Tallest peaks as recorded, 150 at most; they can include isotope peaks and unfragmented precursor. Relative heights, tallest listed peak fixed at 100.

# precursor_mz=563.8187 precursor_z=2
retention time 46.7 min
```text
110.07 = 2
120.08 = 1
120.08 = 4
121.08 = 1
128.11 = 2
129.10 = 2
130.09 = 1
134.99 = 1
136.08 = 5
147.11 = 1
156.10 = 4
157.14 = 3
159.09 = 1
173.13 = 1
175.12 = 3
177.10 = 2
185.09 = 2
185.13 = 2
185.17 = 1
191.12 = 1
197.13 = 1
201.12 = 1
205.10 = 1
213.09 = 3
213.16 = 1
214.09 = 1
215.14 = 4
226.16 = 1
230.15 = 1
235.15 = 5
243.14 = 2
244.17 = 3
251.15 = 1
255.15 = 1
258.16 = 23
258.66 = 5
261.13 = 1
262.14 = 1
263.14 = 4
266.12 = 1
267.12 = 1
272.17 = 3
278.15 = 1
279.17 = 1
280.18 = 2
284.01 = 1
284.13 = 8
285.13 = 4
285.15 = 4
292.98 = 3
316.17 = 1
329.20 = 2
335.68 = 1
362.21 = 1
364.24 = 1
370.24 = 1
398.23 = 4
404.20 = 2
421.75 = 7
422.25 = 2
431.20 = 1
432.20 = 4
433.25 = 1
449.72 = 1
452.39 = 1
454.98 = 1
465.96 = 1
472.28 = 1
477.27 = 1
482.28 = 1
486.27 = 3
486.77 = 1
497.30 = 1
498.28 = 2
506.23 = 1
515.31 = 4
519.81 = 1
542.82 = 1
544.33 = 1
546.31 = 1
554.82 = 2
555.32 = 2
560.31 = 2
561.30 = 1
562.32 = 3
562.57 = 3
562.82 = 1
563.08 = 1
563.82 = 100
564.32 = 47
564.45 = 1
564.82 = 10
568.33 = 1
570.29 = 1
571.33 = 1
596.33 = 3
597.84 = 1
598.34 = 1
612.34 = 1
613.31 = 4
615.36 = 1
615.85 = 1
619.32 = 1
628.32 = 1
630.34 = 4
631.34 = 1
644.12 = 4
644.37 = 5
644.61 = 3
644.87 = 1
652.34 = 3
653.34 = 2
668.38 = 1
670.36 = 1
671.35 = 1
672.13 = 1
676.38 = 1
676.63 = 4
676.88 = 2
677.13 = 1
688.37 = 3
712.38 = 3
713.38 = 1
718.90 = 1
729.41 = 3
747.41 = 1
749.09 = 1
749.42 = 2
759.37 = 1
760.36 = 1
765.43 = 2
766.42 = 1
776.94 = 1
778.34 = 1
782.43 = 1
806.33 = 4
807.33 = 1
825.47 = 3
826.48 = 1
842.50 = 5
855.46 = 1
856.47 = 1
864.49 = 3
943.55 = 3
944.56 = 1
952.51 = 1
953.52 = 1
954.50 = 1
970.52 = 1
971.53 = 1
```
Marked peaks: 175.12 y1 +R; 272.17 y2 +P; 515.31 y4 +SR; 258.16 y4++; 630.34 y5 +D; 729.41 y6 +V; 842.50 y7 +L; 421.75 y7++; 486.27 y8++ +E; 156.10 b1 +(ac)-L; 285.15 b2 +E; 398.23 b3 +L; 497.30 b4 +V; 855.46 b7 +DSR; 952.51 b8 +P; 255.15 y2-NH3; 498.28 y4-NH3; 613.31 y5-NH3; 712.38 y6-NH3; 825.47 y7-NH3; 954.50 y8-NH3; 477.27 y8-H2O++; 128.11 a1; 370.24 a3; 554.82 precursor-H2O++; 563.82 precursor++; 258.66 y4++ isotope; 422.25 y7++ isotope; 486.77 y8++ isotope; 555.32 precursor-H2O++ isotope; 564.32 precursor++ isotope; 564.82 precursor++ 2nd isotope; 631.34 y5 isotope; 713.38 y6-NH3 isotope; 826.48 y7-NH3 isotope; 856.47 b7 isotope; 953.52 b8 isotope
ID: (ac)-LELVDSRPR, 99%
Modifications: acetylation on the N-terminus
Molecular formula: C48H83N15O16
Calculated mass: 1125.6142 Da
Bond coverage: 7 of 8
Protein's organism: Homo sapiens
Order taken from the database: S6-R7

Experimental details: The sample was obtained from Homo sapiens. The digesting enzyme was trypsin. The fragmentation method was HCD.